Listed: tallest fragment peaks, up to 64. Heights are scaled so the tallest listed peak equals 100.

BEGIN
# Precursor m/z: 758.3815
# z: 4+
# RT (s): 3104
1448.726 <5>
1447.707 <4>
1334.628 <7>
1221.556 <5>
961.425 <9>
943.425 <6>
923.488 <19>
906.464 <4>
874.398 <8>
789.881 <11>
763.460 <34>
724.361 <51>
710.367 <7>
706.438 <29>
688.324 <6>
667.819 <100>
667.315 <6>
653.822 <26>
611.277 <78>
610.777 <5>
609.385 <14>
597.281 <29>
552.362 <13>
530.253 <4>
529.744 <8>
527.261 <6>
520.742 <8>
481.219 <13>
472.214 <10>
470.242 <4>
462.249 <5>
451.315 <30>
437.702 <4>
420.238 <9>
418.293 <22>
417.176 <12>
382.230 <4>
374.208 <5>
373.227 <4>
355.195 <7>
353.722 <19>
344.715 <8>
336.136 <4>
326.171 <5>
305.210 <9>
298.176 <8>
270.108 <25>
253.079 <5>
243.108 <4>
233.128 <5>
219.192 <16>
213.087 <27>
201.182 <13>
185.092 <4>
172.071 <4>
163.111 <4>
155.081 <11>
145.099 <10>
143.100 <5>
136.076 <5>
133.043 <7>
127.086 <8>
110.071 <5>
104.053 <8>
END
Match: [iTRAQ8plex]-DMHGESPYLIMFGPDIC[Carbamidomethyl]GPGTK[iTRAQ8plex]
Match probability: 0.99
Not ruled out: none in contention
PTMs: an iTRAQ 8-plex tag on the N-terminus, carbamidomethylation on C17 and an iTRAQ 8-plex tag on K22; Calculated monoisotopic mass: 3029.4910 Da; Error: +1.9 ppm; Intensity explained: 77%; Bond coverage: 14 of 21; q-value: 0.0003; Residues the ladder does not order: M2-E5, F12-I16
Fragment ions:
104.053	imm M
110.071	imm H
127.086	GP-28 internal
133.043	imm C(cam)
136.076	imm Y
155.081	GP internal
185.092	SP internal
213.087	PD internal
270.108	GPD internal
305.210	cleaved tag
326.171	PDI internal
336.136	MFG internal
344.715	y4-18^2+
353.722	y4^2+
373.227	y5-18^2+
374.208	PYL internal
382.230	y5^2+
417.176	FGPD internal
420.238	b1
437.702	b5^2+
451.315	y1
462.249	y6^2+
472.214	b6-18^2+
481.219	b6^2+
520.742	b7-18^2+
529.744	b7^2+
552.362	y2
609.385	y3
611.277	b8^2+
667.819	b9^2+
706.438	y4
724.361	b10^2+
763.460	y5
789.881	b11^2+
874.398	b5
906.464	y6-17
923.488	y6
943.425	b6-18
961.425	b6
1221.556	b8
1334.628	b9
1447.707	b10

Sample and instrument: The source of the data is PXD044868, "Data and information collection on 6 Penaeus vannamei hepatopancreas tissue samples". This sample is of Penaeus vannamei origin. Experimental condition: material: hepatopancreas; treatment: white spot syndrome virus infection; time: 12 h post infection. Peptides were produced with trypsin as the protease. The instrument was Q Exactive HF.